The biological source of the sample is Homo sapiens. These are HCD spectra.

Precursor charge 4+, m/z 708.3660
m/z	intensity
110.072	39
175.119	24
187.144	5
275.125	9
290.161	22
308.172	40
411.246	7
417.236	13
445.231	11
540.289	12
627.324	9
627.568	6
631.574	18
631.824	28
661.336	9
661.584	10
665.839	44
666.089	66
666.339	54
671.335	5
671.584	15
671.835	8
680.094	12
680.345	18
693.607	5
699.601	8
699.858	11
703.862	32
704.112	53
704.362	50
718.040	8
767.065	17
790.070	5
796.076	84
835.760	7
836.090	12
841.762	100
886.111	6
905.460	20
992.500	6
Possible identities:
1. LGHHSFSVRPGTEATISIREDEVHR | fairly high
PTMs: none
Chemical formula: C121H192N40O39
Theoretical neutral mass: 2829.4270 Da
Precursor error: +2.8 ppm
Matched intensity: 87%
From protein: Epithelial sodium channel subunit delta (SCNN1D, P51172)
Location: 502-526
Taxon: Homo sapiens
Precursor neutral mass: 2829.435 Da
Fragment matches:
110.07,immonium H
175.12,y1
275.13,internal HH
290.16,b3-H2O
308.17,b3
411.25,y3
417.24,a4
445.23,b4
540.29,y4
631.57,y22^4
631.82,y22^4 iso1
665.84,y23^4
666.09,y23^4 iso1
666.34,y23^4 iso2
680.09,y24^4
680.35,y24^4 iso1
703.86,precursor-H2O^4
704.11,precursor-NH3^4
704.36,precursor-NH3^4 iso1
718.04,y19^3
767.07,y20^3
796.08,y21^3
841.76,y22^3
886.11,b24^3
905.46,y16^2